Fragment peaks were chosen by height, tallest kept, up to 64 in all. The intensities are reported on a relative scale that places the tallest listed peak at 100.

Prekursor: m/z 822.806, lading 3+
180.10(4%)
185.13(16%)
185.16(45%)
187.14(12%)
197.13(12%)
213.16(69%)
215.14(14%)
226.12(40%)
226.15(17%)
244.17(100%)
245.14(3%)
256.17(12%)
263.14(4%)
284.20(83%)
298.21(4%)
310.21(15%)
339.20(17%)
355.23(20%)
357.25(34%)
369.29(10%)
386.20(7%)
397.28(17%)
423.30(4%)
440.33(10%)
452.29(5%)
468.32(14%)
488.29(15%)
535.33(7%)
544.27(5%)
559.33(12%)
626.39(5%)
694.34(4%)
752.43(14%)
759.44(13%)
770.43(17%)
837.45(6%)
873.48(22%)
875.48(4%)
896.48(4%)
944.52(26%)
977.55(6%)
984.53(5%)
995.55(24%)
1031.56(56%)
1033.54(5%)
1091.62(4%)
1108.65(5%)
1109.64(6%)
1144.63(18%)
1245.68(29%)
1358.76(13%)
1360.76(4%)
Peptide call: LVALAGTGSPQILTLSANSLAMLPK (prob. 0.99)
Monoisotopic mass: 2465.3927 Da; Cleavages seen: 18 of 24; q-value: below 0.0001; Stretches of unproven order: L1-V2, G6-T7, G8-S9, P10-Q11, S19-L20, P24-K25
Peaks accounted for:
185.13,internal-AL
185.16,a2
187.14,internal-LT-CO
197.13,internal-LT-H2O
213.16,b2
215.14,internal-LT
226.12,internal-PQ
226.15,y2-H2O
244.17,y2
256.17,internal-ALA
284.20,b3
339.20,internal-PQI
355.23,internal-QIL
357.25,y3
386.20,internal-LSAN
397.28,b4
440.33,a5
452.29,internal-PQIL
468.32,b5
488.29,y4
559.33,y5
626.39,b7
752.43,b9-H2O
759.44,y7
770.43,b9
873.48,y8
944.52,y9
977.55,b11-H2O
995.55,b11
1031.56,y10
1091.62,b12-NH3
1108.65,b12
1144.63,y11
1245.68,y12
1358.76,y13

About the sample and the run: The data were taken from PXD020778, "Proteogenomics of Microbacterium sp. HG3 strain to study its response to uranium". The biological material was derived from Microbacterium sp. Sample details: strain: HG3. The proteins were cleaved with trypsin. Measurements were performed with Q Exactive HF as the instrument.